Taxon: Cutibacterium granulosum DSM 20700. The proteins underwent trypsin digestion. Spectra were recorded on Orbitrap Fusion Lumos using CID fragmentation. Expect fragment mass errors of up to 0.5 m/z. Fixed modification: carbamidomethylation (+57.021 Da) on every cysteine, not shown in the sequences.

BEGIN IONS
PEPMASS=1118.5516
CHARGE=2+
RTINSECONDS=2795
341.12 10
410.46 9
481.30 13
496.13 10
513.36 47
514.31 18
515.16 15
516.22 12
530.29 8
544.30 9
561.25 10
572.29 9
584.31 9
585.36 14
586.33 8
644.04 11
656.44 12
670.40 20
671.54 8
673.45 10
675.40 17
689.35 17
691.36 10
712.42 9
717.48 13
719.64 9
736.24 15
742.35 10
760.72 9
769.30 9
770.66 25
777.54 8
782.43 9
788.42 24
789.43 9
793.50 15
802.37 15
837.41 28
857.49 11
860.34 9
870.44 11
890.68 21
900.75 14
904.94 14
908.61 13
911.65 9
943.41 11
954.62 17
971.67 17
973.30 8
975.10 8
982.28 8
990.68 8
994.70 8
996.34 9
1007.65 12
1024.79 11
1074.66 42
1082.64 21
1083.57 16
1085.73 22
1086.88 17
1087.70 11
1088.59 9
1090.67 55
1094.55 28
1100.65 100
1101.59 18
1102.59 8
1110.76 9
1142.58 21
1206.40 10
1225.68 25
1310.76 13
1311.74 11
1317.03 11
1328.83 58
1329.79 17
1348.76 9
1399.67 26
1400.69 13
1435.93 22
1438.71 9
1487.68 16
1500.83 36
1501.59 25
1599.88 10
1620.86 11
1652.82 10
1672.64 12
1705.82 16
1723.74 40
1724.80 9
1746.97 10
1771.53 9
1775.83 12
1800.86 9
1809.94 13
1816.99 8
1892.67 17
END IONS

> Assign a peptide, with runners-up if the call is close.
GADM[Oxidation]VFVTAGEGGGTGTGAAPVVAK - 99%

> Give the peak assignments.
y5 at 513.36, y6 +A at 584.31, y8 +GA at 712.42, y10 +GT at 870.44, y11 +T at 971.67, y13 +GG at 1085.73, y14 +G at 1142.58, y16 +GE at 1328.83, y17 +A at 1399.67, y18 +T at 1500.83, y19 +V at 1599.88, y20 +F at 1746.97, b7 at 736.24, b8 +T at 837.41, b11 +AGE at 1094.55, b19 at 1652.82, b20 +A at 1723.74, b20-H2O at 1705.82, y5 isotope at 514.31, y13 isotope at 1086.88, y16 isotope at 1329.79, y17 isotope at 1400.69, b20 isotope at 1724.80

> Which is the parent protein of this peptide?
Cell division protein FtsZ (ftsZ, A0A9X5R4T2), residues 95 to 119.

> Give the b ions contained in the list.
b7, b8, b11, b19 and b20.